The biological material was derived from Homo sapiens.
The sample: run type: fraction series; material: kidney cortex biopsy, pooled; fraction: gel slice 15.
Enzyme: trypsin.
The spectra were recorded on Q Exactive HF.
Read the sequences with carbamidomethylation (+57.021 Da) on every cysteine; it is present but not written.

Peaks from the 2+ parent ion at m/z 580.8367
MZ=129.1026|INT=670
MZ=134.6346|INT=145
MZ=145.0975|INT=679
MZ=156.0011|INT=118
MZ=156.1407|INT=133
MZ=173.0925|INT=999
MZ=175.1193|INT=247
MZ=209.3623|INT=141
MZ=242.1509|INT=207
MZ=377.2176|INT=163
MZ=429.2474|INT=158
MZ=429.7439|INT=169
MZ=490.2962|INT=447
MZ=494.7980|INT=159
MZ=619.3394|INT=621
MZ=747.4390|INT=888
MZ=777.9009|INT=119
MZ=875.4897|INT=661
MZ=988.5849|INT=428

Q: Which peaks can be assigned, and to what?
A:
173.09 → b2
747.44 → y6
145.10 → a2
875.49 → y7
619.34 → y5
490.30 → y4
988.58 → y8
175.12 → y1
242.15 → int LQ
429.74 → y7-NH3²⁺
377.22 → y3
494.80 → y8²⁺
429.25 → y7-H2O²⁺

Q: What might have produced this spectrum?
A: TALQKEITTR (confidence 0.99)

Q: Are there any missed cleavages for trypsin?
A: 1 missed, following K5.

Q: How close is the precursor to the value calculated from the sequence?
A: Error +2.4 ppm vs. calculated m/z 580.8353.